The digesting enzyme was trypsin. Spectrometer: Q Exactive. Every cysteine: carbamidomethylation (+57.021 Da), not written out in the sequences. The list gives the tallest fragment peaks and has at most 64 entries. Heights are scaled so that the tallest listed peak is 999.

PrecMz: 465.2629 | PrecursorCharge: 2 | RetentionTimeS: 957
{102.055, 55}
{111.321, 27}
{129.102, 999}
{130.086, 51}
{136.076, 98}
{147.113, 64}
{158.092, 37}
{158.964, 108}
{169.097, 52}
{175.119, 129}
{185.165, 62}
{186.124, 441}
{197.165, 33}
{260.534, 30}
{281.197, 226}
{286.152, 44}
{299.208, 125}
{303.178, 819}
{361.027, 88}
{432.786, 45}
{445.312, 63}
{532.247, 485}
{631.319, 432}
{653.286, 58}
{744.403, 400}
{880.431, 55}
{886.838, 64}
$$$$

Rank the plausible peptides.
GKLVGGDQR
How sure: 0.99

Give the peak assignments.
y1 175.119 | y2 303.178 | y5 532.247 | y6 631.319 | y7 744.403 | b2 186.124 | b3 299.208 | y1-17 158.092 | y2-17 286.152 | b2-17 169.097 | b3-18 281.197

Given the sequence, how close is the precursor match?
The expected m/z is 465.2618, making the error +2.4 ppm.